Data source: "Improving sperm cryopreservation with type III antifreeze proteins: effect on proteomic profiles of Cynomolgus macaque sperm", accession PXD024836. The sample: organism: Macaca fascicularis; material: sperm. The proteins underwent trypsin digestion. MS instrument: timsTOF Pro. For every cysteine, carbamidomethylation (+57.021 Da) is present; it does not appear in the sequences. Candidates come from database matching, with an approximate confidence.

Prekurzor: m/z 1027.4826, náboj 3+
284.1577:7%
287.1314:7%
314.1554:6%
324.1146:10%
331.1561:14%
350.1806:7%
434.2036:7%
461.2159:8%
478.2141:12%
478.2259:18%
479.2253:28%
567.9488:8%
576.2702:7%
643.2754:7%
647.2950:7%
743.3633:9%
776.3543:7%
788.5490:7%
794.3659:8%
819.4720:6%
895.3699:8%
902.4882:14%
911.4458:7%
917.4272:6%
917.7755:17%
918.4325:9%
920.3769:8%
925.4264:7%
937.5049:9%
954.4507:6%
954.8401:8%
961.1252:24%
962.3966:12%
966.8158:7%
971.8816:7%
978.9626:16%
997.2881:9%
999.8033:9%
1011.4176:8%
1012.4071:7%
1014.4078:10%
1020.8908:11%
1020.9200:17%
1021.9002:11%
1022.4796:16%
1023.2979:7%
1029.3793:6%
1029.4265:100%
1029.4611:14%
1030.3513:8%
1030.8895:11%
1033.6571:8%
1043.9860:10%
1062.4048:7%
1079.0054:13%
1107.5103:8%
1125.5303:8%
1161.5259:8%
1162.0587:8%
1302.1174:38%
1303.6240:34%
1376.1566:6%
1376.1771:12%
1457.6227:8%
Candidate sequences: {"TTQFPSVYAEPGAEQTEAVGDSSSKPATPK": 0.60}
Observed mass: 3079.426 Da
Peak annotations:
331.1561 → b3
478.2259 → b4
743.3633 → b7-H2O
902.4882 → y9
978.9626 → y20^2+
1079.0054 → y22^2+
1302.1174 → y26^2+